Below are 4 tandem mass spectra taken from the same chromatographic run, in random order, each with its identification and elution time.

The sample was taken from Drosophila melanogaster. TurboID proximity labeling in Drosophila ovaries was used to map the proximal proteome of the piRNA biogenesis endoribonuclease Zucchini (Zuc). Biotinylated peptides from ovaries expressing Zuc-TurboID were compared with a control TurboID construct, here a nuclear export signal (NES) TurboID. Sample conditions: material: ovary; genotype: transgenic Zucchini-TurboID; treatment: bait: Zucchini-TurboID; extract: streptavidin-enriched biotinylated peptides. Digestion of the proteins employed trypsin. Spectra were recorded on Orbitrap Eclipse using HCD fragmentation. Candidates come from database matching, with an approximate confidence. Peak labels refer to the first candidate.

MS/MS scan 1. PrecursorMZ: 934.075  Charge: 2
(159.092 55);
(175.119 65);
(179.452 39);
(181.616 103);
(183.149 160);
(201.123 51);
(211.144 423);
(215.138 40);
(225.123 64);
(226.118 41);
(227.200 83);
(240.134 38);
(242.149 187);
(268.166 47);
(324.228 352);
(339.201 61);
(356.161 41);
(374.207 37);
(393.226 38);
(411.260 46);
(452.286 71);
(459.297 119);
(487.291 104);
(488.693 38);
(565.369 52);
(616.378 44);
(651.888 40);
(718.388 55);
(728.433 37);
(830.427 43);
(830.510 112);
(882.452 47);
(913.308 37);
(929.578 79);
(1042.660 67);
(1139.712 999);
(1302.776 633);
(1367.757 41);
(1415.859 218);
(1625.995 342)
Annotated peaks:
y1 175.119
y6 616.378
y8 830.510
y9 929.578
y10 1042.660
y11 1139.712
y12 1302.776
y12²⁺ 651.888
y13 1415.859
y15 1625.995
b2 242.149
b3 339.201
b4 452.286
b5 565.369
b6 728.433
b2-NH3 225.123
internal PL-CO 183.149
internal VT 201.123
internal PL 211.144
internal TI 215.138
internal QP 226.118
internal PLI 324.228
internal IYP 374.207
internal PLVT 411.260
internal PLIY 487.291
Call: LQPLIYPLVTIATGVIR, 99%
tR = 90.8 min

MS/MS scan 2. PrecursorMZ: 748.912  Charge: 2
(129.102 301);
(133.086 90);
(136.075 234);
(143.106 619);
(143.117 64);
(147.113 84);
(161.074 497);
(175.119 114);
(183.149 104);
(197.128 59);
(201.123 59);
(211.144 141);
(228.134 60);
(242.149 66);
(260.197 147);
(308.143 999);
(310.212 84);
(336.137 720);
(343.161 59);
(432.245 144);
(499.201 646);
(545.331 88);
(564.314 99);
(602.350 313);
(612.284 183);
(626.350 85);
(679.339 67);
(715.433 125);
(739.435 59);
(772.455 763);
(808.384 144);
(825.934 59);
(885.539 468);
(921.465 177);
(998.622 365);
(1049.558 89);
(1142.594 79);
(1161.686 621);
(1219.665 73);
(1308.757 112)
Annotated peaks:
y1 147.113
y2 260.197
y4 432.245
y5 545.331
y6 602.350
y7 715.433
y8 772.455
y9 885.539
y10 998.622
y11 1161.686
y12 1308.757
b2 336.137
b3 499.201
b4 612.284
y1-H2O 129.102
a1 161.074
a2 308.143
internal GLG 228.134
internal GLGD 343.161
imm Y 136.075
Call: (cam)-MFYLIGLGLGDLK, 85% / M(cam)FYLIGLGLGDLK, 5%
Localization is not certain.
tR = 80.8 min

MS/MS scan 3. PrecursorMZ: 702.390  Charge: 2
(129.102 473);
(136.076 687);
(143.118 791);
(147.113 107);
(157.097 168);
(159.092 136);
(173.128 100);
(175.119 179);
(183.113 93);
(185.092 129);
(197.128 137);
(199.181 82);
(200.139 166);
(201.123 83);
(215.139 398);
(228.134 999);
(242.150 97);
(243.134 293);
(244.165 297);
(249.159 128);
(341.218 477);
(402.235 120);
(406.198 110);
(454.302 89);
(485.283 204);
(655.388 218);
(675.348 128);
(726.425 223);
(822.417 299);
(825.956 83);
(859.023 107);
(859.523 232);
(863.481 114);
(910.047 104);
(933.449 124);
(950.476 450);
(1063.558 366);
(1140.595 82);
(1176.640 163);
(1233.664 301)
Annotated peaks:
y1 147.113
y2 244.165
y4 402.235
y6 675.348
y7 822.417
y8 950.476
y9 1063.558
y10 1176.640
y11 1233.664
b2 228.134
b3 341.218
b4 454.302
y1-H2O 129.102
y8-NH3 933.449
a1 143.118
a2 200.139
internal IS-CO 173.128
internal IS-H2O 183.113
internal IS 201.123
internal IQ 242.150
Call: (cam)-IGLIQFC(cam)ISAPK, 85%
tR = 53.4 min

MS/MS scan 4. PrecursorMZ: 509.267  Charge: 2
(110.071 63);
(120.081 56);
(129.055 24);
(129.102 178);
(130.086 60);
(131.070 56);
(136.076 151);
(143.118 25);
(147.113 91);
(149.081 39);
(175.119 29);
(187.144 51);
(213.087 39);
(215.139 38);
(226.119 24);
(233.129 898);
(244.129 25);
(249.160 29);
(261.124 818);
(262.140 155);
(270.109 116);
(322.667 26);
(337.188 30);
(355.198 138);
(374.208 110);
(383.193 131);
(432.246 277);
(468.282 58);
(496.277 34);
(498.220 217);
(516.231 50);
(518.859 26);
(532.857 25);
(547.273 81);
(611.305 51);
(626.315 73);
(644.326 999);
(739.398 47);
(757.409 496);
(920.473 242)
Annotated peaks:
y1 147.113
y2 262.140
y4 432.246
y5 547.273
y6 644.326
y6²⁺ 322.667
y7 757.409
y8 920.473
b2 261.124
b3 374.208
y1-H2O 129.102
y1-NH3 130.086
y2-H2O 244.129
y6-H2O 626.315
y7-H2O 739.398
a2 233.129
internal PD 213.087
internal PDG 270.109
internal LPDG 383.193
internal PDGID 498.220
imm Y 136.076
Call: PYLPDGIDK, 99%
tR = 19.3 min